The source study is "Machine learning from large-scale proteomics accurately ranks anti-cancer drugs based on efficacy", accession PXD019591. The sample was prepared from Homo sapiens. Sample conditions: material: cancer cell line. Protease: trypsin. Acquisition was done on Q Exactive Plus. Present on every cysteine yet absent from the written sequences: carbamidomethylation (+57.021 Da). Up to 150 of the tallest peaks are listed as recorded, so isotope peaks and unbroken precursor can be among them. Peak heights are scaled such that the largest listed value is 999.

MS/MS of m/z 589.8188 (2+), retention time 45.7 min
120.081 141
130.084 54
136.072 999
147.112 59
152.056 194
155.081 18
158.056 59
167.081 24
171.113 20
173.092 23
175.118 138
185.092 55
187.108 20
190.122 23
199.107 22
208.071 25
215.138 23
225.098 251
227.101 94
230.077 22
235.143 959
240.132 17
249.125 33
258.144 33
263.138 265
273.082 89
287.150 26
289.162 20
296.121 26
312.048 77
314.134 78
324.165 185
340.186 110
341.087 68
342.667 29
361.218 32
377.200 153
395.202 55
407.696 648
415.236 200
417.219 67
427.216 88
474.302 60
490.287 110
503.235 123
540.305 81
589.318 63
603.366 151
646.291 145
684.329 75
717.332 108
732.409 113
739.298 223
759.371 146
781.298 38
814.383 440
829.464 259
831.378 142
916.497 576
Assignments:
y1-NH3+ 130.08
y1+ 147.11
a2+ 235.14
y2-H2O+ 258.14
b2+ 263.14
int. SPE-H2O 296.12
int. SPE 314.13
int. PEL 340.19
y3+ 377.20
y7++ 415.24
int. SPEL 427.22
y4+ 490.29
y5+ 603.37
y6+ 732.41
y7+ 829.46
y8+ 916.50
Best match: YVSPELLTEK (confidence 99%)
Modifications: none
Chemical formula: C54H87N11O18
Theoretical neutral mass: 1177.6231 Da
Precursor error: -0.0 ppm
Matched intensity: 39%
Bond coverage: 7 of 9
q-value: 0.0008
Measured neutral mass: 1177.623 Da
Stretches of unproven order: Y1-V2, T8-E9